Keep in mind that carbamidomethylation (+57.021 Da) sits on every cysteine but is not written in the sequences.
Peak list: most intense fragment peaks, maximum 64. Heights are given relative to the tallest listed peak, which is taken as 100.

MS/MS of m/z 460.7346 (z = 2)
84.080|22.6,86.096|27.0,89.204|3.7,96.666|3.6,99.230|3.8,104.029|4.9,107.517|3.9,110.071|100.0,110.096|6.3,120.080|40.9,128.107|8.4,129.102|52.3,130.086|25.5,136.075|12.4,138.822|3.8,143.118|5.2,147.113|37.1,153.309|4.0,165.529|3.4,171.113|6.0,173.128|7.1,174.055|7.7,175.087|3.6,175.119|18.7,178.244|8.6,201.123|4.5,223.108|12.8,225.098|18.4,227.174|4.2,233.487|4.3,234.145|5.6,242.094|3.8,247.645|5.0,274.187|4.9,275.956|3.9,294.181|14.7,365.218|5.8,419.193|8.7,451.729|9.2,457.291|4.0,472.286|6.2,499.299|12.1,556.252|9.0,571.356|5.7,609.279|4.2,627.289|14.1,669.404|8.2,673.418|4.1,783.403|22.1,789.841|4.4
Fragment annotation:
H immonium	110.071
y1-18	129.102
F immonium	120.080
y1	147.113
L/I immonium	86.096
y1-17	130.086
K-17 immonium	84.080
y6	783.403
b2	225.098
y2	294.181
b5	627.289
parent-18^2	451.729
b4	556.252
internal SLW[+31.9898]	419.193
internal SL-28	173.128
y3	365.218
internal SL	201.123
b5-18	609.279
First choice: HSLW[+31.9898]AFK (confidence 90%)
Formula: C44H61N11O11
Error: -0.6 ppm
Explained intensity: 68%
Bond coverage: 5 of 6
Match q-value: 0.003
Species: Prevotella intermedia
Neutral mass: 919.455 Da

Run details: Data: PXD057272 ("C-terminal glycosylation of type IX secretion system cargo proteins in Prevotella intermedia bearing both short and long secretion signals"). Taxonomy: Prevotella intermedia ATCC 25611 = DSM 20706. The sample: strain: ATCC 25611; medium: brain-heart infusion and tryptic soy broth with hemin, vitamin K and cysteine; time: 24 h growth. Enzyme: trypsin. MS instrument: Orbitrap Fusion Lumos.